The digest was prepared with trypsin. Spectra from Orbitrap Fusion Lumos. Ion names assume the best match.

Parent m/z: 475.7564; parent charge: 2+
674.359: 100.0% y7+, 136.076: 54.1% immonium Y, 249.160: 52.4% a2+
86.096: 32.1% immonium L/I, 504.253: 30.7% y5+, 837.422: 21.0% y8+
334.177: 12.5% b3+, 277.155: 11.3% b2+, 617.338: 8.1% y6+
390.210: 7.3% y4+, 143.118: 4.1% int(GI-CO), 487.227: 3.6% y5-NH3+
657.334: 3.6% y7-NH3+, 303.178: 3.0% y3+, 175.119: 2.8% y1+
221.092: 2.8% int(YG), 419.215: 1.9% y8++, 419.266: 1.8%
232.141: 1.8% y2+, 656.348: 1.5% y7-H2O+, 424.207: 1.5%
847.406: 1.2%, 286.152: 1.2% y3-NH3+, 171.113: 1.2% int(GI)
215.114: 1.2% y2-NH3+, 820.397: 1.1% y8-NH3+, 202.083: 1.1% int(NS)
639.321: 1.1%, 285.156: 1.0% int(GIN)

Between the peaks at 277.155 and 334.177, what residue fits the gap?
The gap is 57.022, which matches glycine (G), residue mass 57.021.

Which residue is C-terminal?
R (arginine).

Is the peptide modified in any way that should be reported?
No, none.

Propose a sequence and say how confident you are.
LYGINSAGR
Estimated probability: 0.99
Not ruled out: none close

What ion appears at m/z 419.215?
The m/z 419.215 peak is y8++, meaning the last 8 residues (YGINSAGR), charge 2+.